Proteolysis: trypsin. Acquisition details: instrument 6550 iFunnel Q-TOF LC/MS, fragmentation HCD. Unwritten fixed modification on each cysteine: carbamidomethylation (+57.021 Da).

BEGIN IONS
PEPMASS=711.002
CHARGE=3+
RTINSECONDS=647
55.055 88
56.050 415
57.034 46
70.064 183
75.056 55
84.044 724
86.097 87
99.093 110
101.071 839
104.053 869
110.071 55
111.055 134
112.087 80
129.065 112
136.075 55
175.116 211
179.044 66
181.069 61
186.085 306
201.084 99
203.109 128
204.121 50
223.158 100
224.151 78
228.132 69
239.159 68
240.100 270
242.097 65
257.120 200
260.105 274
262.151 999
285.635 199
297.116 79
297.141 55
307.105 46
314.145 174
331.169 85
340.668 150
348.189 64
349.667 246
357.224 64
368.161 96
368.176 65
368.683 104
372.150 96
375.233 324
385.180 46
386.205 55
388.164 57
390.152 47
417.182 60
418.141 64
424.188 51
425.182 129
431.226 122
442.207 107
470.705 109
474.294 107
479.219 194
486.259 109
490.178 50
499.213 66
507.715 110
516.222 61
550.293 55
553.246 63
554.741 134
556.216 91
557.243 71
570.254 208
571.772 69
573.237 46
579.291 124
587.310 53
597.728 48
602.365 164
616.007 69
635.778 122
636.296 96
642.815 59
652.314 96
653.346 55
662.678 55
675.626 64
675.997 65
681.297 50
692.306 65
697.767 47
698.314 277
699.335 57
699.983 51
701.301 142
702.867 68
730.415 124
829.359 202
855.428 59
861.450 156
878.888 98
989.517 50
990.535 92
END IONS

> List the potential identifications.
QQQGQQMQGQQMQQVISR
Match confidence: 99%

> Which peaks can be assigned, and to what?
Q-NH3 immonium (84.04), L/I immonium (86.10), a(1) (101.07), M immonium (104.05), R-NH3 immonium (112.09), y(1) (175.12), QG internal (186.09), QV internal (228.13), b(2)-NH3 (240.10), b(2) (257.12), QM internal (260.11), y(2) (262.15), QQG internal (314.15), y(3)-H2O (357.22), b(3)-NH3 (368.16), y(3) (375.23), b(3) (385.18), QQM internal (388.16), b(4)-H2O (424.19), b(4)-NH3 (425.18), y(7)^2 (431.23), b(4) (442.21), y(4) (474.29), y(8)-H2O^2 (486.26), QQMQ internal (516.22), y(9)-H2O^2 (550.29), b(5)-NH3 (553.25), b(5) (570.25), y(10)-NH3^2 (579.29), y(5) (602.37), y(11)-H2O^2 (642.82), b(6)-NH3 (681.30), b(6) (698.31), y(6) (730.42), b(7) (829.36), y(7) (861.45), y(8) (989.52)

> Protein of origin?
Bifunctional inhibitor/plant lipid transfer protein/seed storage helical domain-containing protein (BOLC3T13500H, A0A3P6A066), residues 137 to 154.